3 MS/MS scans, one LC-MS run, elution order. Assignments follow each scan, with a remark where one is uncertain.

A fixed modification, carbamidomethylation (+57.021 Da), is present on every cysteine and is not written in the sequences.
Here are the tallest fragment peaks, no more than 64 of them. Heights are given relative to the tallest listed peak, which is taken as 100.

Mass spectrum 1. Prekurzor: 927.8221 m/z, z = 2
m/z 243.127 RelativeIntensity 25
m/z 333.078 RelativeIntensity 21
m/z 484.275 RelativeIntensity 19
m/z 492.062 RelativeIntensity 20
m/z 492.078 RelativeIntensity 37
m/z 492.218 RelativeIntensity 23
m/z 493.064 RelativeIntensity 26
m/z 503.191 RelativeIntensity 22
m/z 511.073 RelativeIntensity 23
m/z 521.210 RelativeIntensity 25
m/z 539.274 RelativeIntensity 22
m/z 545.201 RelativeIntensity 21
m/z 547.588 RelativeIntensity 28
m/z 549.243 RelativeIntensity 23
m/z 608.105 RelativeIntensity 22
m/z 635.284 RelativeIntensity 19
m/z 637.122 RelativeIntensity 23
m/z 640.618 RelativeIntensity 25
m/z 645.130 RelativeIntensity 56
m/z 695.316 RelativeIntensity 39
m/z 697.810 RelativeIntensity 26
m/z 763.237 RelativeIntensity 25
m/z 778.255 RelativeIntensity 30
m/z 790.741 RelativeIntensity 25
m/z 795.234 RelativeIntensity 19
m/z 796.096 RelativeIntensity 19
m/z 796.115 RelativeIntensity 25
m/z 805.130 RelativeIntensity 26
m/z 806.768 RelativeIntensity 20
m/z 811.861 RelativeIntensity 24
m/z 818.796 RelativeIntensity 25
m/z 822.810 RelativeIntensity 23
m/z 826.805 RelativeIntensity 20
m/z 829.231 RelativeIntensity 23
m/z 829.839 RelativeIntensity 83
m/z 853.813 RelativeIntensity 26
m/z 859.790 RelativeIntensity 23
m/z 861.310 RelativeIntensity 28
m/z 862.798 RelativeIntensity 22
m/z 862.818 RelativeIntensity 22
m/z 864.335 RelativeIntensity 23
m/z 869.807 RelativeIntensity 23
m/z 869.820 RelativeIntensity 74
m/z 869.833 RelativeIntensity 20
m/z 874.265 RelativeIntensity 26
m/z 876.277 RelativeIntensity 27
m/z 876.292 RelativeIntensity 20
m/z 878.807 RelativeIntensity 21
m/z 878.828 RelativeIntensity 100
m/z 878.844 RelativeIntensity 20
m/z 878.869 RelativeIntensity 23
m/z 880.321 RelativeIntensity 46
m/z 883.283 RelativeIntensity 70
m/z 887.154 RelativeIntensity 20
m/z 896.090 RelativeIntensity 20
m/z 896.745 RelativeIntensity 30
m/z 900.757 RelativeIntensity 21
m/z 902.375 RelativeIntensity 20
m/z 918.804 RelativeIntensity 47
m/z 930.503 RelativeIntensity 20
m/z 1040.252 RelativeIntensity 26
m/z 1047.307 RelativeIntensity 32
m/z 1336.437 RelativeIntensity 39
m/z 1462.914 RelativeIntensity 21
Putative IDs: {"NQGGY(ph)GGSSSSSSYGS(ph)GR": "outside chance, 20%", "NQGGYGGS(ph)SSSSSYGS(ph)GR": "outside chance, 10%", "NQGGY(ph)GGSSSSSS(ph)YGSGR": "outside chance, 5%"}
Positional isomers that this scan does not fully resolve.
Fragment ions, assuming the first:
695.32,y7-H3PO4
778.26,y15^2
806.77,y16^2
878.83,p-H3PO4^2
880.32,y8
918.80,p-H2O^2

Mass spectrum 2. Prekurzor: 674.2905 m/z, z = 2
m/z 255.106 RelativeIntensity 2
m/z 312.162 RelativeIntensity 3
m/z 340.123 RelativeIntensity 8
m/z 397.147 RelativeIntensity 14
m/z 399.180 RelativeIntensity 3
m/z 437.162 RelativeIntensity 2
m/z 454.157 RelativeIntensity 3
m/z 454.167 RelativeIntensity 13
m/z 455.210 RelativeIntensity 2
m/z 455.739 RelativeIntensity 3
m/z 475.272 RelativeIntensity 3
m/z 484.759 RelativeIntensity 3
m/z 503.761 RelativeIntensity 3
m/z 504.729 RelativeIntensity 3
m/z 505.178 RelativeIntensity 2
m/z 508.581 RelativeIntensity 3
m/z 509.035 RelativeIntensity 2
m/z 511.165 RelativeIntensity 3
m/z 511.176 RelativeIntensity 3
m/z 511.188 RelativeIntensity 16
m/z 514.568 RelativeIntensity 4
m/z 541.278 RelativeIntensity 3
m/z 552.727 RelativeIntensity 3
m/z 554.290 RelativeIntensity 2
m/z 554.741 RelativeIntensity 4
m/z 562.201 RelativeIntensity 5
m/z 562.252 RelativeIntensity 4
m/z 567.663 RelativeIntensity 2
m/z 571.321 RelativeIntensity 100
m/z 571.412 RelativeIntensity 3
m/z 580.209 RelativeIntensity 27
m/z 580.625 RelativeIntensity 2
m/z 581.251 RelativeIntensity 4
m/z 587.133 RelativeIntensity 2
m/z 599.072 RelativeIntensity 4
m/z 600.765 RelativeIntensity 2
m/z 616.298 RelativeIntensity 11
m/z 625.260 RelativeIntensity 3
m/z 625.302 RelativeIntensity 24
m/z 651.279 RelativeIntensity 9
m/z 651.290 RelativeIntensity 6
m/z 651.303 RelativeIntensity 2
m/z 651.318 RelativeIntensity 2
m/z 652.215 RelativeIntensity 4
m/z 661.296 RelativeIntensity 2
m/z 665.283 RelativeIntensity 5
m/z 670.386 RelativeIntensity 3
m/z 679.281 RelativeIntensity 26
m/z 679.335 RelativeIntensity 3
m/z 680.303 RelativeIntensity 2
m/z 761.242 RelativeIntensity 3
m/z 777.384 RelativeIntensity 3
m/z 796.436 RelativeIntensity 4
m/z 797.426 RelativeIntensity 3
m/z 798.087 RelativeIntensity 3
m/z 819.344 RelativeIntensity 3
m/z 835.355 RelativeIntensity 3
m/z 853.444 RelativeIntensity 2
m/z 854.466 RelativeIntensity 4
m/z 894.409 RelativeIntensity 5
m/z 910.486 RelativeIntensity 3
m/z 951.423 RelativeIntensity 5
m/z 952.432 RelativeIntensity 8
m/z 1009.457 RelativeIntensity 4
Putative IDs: {"(pyro)-QGGGGGGGS(ph)VPGIER": "secure, 99%"}
Modified residues: cyclisation to pyroglutamate on the N-terminus and phosphorylation on S9
Calculated monoisotopic mass: 1346.5616 Da
Cleavages seen: 6 of 14
Protein match: Heterogeneous nuclear ribonucleoprotein M (HNRNPM, P52272)
Protein positions: 389-403
Residues the ladder does not order: Q1-G5, P11-R15
Fragment ions:
340.12,b5
397.15,b6
454.17,b7
455.74,y10-H3PO4^2
504.73,y10^2
511.19,b8
541.28,y13-H3PO4^2
554.29,y5-NH3
571.32,y5
580.21,b9-H3PO4
581.25,y13-H2O^2
625.30,p-H3PO4^2
665.28,p-H2O^2
670.39,y6
679.28,b10-H3PO4
796.44,y8-H3PO4
853.44,y9-H3PO4
894.41,y8
910.49,y10-H3PO4
951.42,y9

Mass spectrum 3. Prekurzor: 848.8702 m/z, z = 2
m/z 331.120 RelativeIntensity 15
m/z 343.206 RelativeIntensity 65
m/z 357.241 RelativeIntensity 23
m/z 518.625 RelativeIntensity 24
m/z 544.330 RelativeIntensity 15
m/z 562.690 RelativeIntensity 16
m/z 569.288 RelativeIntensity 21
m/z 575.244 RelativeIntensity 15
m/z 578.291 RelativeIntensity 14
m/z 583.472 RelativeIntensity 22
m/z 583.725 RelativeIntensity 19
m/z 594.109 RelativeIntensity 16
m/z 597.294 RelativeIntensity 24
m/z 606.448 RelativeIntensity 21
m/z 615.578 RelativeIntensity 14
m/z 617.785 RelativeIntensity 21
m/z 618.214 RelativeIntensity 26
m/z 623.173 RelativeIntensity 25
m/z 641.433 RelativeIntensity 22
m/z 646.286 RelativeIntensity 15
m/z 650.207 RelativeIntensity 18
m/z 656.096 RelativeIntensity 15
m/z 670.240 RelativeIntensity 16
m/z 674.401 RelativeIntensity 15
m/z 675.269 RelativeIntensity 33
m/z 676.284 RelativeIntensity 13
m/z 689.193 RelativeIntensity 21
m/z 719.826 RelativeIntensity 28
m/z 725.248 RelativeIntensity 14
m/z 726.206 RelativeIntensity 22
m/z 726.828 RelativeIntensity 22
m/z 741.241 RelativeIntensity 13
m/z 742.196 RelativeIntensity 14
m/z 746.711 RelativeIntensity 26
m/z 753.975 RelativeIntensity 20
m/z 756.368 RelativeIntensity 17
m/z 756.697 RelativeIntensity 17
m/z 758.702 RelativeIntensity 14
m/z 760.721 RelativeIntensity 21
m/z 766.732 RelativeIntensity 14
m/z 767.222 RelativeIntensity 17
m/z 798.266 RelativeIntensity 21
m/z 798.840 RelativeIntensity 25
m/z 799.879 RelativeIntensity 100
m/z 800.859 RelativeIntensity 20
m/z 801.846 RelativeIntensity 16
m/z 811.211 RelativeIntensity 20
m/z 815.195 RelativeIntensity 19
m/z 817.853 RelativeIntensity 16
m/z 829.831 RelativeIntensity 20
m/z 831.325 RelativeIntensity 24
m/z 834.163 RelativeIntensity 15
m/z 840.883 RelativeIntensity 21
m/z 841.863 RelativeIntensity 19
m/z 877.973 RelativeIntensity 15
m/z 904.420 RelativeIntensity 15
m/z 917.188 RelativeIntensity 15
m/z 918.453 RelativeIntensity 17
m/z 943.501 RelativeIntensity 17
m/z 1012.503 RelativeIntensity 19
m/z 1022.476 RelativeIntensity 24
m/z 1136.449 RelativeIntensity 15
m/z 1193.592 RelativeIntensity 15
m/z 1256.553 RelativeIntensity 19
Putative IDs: {"SGGGFGPDPGS(ph)GTTVPAR": "uncertain, 45%", "SGGGFGPDPGSGT(ph)TVPAR": "outside chance, 30%", "SGGGFGPDPGSGTT(ph)VPAR": "outside chance, 15%"}
Positional isomers that this scan does not fully resolve.
Protein match: Sentrin-specific protease 3 (SENP3, Q9H4L4)
Protein positions: 44-61
Fragment ions, assuming the first:
343.21,y3
597.29,y13-H3PO4^2
617.79,y12^2
646.29,y13^2
675.27,b8
719.83,y14^2
756.37,y17-H3PO4^2
799.88,p-H3PO4^2
1022.48,y10
1193.59,y13-H3PO4
1256.55,b15-H3PO4

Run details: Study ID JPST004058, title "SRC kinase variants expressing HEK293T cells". The sample comes from Homo sapiens. Lysate digested with EasyPep Mini kit; phosphopeptides enriched with High-Select TiO2 kit; LC-MS/MS. Experimental condition: strain: HEK293T; material: cell lysate; extract: TiO2 phosphopeptide enrichment. Protein cleavage by trypsin.